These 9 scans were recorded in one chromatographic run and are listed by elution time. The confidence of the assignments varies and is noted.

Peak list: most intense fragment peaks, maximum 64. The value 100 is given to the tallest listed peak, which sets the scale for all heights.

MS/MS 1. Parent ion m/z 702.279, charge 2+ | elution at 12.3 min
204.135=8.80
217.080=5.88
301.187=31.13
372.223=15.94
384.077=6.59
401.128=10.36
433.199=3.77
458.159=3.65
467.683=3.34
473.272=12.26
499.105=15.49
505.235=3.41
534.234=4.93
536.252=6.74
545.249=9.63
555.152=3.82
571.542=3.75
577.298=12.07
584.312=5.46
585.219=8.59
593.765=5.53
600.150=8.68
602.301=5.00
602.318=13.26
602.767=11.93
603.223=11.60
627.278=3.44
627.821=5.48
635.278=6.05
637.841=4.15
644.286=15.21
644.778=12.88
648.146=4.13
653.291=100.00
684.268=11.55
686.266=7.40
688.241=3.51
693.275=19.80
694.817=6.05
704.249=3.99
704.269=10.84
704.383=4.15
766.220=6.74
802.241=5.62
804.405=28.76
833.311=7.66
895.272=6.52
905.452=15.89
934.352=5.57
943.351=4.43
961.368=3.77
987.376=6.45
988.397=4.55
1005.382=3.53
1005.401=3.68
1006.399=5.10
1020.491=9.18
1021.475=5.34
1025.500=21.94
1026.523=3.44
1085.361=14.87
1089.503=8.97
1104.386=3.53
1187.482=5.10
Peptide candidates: {"TDS(ph)DTTTETAPGK": "99%"}
Neutral mass: 1402.543 Da
Interpreted peaks: 204.135 y2 | 301.187 y3 | 372.223 y4 | 473.272 y5 | 602.318 y6 | 804.405 y8 | 905.452 y9 | 1020.491 y10 | 1187.482 y11 | 217.080 b2 | 384.077 b3 | 499.105 b4 | 600.150 b5 | 802.241 b7 | 584.312 y6-H2O | 1089.503 y11-H3PO4 | 545.249 y11-H3PO4++ | 602.767 y12-H3PO4++ | 401.128 b4-H3PO4 | 603.223 b6-H3PO4 | 704.269 b7-H3PO4 | 833.311 b8-H3PO4 | 934.352 b9-H3PO4 | 1005.401 b10-H3PO4 | 1085.361 b10-H2O | 653.291 precursor-H3PO4++ | 693.275 precursor-H2O++

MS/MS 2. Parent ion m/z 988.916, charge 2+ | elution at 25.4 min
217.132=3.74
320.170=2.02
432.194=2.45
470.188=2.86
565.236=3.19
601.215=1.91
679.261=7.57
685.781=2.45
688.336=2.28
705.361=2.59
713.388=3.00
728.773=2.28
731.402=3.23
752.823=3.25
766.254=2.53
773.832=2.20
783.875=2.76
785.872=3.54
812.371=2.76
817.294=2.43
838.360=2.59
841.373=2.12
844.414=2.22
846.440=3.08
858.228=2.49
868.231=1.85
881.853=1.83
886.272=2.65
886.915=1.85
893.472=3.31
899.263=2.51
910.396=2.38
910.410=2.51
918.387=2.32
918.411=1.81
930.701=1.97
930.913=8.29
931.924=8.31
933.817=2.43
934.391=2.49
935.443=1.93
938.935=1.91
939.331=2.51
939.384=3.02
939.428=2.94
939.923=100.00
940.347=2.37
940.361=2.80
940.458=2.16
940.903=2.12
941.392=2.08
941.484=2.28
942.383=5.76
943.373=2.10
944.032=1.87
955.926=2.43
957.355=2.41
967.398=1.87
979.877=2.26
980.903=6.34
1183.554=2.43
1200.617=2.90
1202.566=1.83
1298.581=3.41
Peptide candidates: {"RYEDDGIS(ph)DDEIEGKR": "90%"}
Neutral mass: 1975.817 Da
Interpreted peaks: 731.402 y6 | 846.440 y7 | 1298.581 y11 | 320.170 b2 | 679.261 b5 | 713.388 y6-H2O | 432.194 b3-NH3 | 918.387 b8-H3PO4 | 939.923 precursor-H3PO4++

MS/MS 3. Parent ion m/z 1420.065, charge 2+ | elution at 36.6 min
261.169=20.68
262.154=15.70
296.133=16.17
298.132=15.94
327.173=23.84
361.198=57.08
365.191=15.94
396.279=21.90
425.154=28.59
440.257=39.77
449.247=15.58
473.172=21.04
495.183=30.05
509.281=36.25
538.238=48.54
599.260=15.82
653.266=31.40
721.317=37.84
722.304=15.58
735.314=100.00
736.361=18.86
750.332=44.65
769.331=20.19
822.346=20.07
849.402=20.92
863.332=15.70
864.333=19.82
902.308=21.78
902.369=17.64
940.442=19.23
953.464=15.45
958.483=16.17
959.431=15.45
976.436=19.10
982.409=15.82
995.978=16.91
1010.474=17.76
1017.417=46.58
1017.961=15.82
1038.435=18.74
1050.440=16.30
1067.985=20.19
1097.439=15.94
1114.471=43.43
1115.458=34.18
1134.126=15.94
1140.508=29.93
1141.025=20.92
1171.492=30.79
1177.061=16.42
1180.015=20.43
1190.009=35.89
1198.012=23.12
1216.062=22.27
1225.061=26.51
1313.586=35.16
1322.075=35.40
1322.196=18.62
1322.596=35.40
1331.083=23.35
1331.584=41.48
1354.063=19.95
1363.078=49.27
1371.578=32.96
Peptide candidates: {"S(ph)RTLS(ph)QSSESGTLSSGPPGHTMEVSC(cam)": "55%", "S(ph)RTLSQS(ph)SESGTLSSGPPGHTMEVSC(cam)": "15%", "S(ph)RTLSQSS(ph)ESGTLSSGPPGHTMEVSC(cam)": "5%"}
The site of the modification is ambiguous.
Neutral mass: 2838.115 Da
Interpreted peaks under the best match: 863.332 y7 | 1017.417 y9 | 1114.471 y10 | 1171.492 y11 | 425.154 b3 | 538.238 b4 | 327.173 b3-H3PO4 | 440.257 b4-H3PO4 | 735.314 b6-H3PO4 | 822.346 b7-H3PO4 | 902.308 b7-H2O | 1038.435 b9-H3PO4 | 296.133 int(GHT)

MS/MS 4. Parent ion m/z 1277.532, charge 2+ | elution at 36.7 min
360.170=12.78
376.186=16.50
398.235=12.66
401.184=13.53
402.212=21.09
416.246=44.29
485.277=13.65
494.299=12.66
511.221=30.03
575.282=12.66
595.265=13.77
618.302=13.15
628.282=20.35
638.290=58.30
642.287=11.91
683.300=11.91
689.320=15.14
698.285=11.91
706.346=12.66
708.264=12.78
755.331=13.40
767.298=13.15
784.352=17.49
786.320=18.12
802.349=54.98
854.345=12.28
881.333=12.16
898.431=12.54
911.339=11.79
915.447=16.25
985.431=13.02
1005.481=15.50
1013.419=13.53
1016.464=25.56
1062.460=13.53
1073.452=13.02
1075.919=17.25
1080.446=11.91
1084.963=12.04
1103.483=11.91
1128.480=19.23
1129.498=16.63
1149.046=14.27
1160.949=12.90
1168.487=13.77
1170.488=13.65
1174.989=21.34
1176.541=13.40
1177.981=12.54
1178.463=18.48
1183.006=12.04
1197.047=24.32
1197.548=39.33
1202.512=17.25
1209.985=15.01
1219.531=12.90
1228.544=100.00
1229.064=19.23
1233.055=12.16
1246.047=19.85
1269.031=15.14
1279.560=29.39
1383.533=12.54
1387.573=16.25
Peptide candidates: {"SLSKSDS(ph)DLLTC(cam)SPTEDATM(ox)GSR": "75%", "SLSKS(ph)DSDLLTC(cam)SPTEDATM(ox)GSR": "5%"}
The site of the modification is ambiguous.
Neutral mass: 2553.049 Da
Interpreted peaks under the best match: 638.290 y6 | 1080.446 y10 | 416.246 b4 | 618.302 b6 | 1013.419 b9 | 1387.573 b12 | 786.320 b14++ | 689.320 y7-CH4SO | 1062.460 y10-H2O | 1103.483 y11-CH4SO | 1084.963 y20-H3PO4++ | 1128.480 y21-H3PO4++ | 1168.487 y21-H2O++ | 398.235 b4-H2O | 485.277 b5-H2O | 767.298 b7-H2O | 802.349 b8-H3PO4 | 915.447 b9-H3PO4 | 1228.544 precursor-H3PO4++ | 1269.031 precursor-NH3++

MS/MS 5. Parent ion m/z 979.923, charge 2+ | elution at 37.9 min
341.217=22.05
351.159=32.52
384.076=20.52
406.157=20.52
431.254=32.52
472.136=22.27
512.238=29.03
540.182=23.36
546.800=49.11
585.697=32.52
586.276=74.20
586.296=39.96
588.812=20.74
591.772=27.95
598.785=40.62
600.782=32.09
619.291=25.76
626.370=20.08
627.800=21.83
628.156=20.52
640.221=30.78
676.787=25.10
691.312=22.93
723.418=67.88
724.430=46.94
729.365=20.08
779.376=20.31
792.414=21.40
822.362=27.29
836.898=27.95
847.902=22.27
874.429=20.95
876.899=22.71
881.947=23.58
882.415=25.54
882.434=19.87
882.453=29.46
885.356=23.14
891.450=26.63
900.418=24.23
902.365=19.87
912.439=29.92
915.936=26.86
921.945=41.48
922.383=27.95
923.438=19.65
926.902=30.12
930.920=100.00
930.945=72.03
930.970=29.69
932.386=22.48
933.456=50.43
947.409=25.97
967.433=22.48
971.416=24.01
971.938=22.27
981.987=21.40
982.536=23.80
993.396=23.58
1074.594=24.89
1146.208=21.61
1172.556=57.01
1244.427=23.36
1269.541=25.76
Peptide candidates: {"STDVGFT(ph)PPSS(ph)PPTRPR": "70%", "STDVGFTPPS(ph)S(ph)PPTRPR": "10%", "STDVGFT(ph)PPS(ph)SPPTRPR": "5%"}
The site of the modification is ambiguous.
Neutral mass: 1957.831 Da
Interpreted peaks under the best match: 626.370 y5 | 723.418 y6 | 586.276 y10++ | 676.787 y11++ | 885.356 b8 | 627.800 y11-H3PO4++ | 779.376 y14-H3PO4++ | 836.898 y15-H3PO4++ | 930.945 precursor-H3PO4++ | 971.416 precursor-NH3++

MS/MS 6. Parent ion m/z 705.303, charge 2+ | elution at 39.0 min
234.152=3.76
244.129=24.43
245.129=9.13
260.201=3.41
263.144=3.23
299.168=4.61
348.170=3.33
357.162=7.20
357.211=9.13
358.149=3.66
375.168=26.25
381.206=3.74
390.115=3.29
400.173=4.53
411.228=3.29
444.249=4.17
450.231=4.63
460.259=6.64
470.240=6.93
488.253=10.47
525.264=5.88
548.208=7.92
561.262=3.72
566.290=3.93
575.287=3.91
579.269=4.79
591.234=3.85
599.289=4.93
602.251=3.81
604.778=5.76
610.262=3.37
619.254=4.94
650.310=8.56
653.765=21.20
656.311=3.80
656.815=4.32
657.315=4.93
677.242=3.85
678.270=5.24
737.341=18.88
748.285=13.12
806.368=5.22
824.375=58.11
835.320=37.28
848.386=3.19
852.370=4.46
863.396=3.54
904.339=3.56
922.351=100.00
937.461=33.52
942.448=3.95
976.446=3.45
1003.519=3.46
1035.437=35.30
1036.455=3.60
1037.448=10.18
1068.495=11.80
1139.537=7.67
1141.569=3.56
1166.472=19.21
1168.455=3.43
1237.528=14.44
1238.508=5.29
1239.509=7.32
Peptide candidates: {"TAAMLSSAES(ph)FSK": "70%", "TAAMLSSAESFS(ph)K": "30%"}
The site of the modification is ambiguous.
Neutral mass: 1408.591 Da
Interpreted peaks under the best match: 381.206 y3 | 548.208 y4 | 677.242 y5 | 748.285 y6 | 835.320 y7 | 922.351 y8 | 1035.437 y9 | 1166.472 y10 | 1237.528 y11 | 619.254 y11++ | 244.129 b3 | 375.168 b4 | 488.253 b5 | 575.287 b6 | 450.231 y4-H3PO4 | 579.269 y5-H3PO4 | 650.310 y6-H3PO4 | 737.341 y7-H3PO4 | 824.375 y8-H3PO4 | 904.339 y8-H2O | 937.461 y9-H3PO4 | 1068.495 y10-H3PO4 | 1139.537 y11-H3PO4 | 610.262 y11-H2O++ | 357.162 b4-H2O | 470.240 b5-H2O | 460.259 a5 | 656.311 precursor-H3PO4++ | 245.129 int(ML) | 656.815 precursor-H3PO4++ M+1 | 657.315 precursor-H3PO4++ M+2

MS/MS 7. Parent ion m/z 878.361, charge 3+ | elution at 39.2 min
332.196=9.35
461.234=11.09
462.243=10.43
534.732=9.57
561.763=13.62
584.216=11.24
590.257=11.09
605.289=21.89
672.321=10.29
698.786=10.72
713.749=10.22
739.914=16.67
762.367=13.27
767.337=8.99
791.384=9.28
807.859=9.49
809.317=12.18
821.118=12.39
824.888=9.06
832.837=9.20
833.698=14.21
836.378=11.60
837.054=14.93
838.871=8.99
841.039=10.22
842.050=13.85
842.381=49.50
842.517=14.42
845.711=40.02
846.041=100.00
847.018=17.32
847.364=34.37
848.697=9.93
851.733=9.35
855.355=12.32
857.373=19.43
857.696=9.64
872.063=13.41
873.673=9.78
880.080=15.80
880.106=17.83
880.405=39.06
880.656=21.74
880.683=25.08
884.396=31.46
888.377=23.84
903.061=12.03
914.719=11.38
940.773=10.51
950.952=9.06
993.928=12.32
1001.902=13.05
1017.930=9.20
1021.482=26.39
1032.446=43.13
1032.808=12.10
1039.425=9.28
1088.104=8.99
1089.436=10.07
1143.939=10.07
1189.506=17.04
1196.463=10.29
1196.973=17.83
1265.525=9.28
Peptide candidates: {"S(ph)KDHFGLEGDEESTM(ox)LEDSVSPK": "45%", "SKDHFGLEGDEES(ph)TM(ox)LEDSVSPK": "10%"}
The site of the modification is ambiguous.
Neutral mass: 2632.061 Da
Interpreted peaks under the best match: 1021.482 y9 | 561.763 y10++ | 605.289 y11++ | 847.364 b7-H2O | 534.732 b10-H3PO4++ | 845.711 precursor-H3PO4+++ | 846.041 precursor-H3PO4+++ M+1

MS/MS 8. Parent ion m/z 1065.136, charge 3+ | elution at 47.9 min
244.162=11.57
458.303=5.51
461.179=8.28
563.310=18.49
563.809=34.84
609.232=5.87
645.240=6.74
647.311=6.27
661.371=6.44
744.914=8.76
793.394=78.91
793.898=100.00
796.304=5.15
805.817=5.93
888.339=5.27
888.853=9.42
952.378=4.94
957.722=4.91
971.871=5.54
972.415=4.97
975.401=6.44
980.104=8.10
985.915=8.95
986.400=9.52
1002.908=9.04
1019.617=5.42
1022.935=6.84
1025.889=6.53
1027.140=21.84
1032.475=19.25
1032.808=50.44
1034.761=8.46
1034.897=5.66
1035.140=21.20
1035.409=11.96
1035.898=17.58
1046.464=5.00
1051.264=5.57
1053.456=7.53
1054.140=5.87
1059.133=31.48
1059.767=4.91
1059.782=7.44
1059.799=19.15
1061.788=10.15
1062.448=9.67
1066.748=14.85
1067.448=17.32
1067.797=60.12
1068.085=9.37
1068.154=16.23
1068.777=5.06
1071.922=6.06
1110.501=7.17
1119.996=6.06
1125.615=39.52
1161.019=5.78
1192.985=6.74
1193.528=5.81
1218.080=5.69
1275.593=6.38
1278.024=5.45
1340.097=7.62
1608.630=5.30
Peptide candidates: {"EEEQEDLTKDM(ox)DEPS(ph)PVPNVEEVTLPK": "90%"}
Neutral mass: 3192.386 Da
Interpreted peaks: 244.162 y2 | 458.303 y4 | 1125.615 y10 | 563.310 y10++ | 661.371 y12++ | 793.394 y14++ | 1046.464 y18++ | 1110.501 y19++ | 1161.019 y20++ | 645.240 b5 | 1608.630 b13 | 1034.897 b17++ | 796.304 b13-NH3++ | 985.915 b17-H3PO4++ | 1025.889 b17-H2O++ | 1032.475 precursor-H3PO4+++ | 1059.133 precursor-H2O+++ | 461.179 int(PS(ph)PV) | 793.898 y14++ M+1 | 1032.808 precursor-H3PO4+++ M+1

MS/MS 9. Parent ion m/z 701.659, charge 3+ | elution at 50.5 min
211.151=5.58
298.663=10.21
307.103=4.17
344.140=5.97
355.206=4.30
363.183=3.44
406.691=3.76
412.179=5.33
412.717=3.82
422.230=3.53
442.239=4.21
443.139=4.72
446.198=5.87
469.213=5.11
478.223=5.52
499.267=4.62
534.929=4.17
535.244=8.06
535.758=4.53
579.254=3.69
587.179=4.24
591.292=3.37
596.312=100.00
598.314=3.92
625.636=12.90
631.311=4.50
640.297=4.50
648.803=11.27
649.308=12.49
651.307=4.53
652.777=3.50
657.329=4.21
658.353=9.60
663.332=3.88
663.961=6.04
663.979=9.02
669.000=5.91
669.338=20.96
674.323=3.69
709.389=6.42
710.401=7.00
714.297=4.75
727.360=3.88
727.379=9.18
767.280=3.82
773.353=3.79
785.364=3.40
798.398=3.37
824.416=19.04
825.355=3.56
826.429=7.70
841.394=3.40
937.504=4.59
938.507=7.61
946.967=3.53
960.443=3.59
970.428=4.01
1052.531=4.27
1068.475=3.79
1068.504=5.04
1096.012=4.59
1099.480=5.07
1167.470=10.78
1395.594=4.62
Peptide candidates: {"IPSNFVS(ph)PEDLDIPGHASK": "99%"}
Neutral mass: 2101.955 Da
Interpreted peaks: 442.239 y4 | 499.267 y5 | 596.312 y6 | 298.663 y6++ | 709.389 y7 | 355.206 y7++ | 824.416 y8 | 412.717 y8++ | 937.504 y9 | 1052.531 y10 | 591.292 y11++ | 658.353 b6 | 825.355 b7 | 631.311 y12-NH3++ | 674.323 y13-H3PO4++ | 727.379 b7-H3PO4 | 1068.504 b10-H3PO4 | 970.428 b18-NH3++ | 669.000 precursor-H3PO4+++

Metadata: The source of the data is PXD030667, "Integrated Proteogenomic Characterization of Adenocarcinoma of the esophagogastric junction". This one is from Homo sapiens. Proteogenomic study of adenocarcinoma of the esophagogastric junction (AEG), profiling the proteome and phosphoproteome of tumor tissues and paired normal adjacent tissues from 103 untreated patients. Tumor versus normal differences and proteomic subtypes of tumors were examined. Protease used: trypsin. The peptides were measured on autoflex.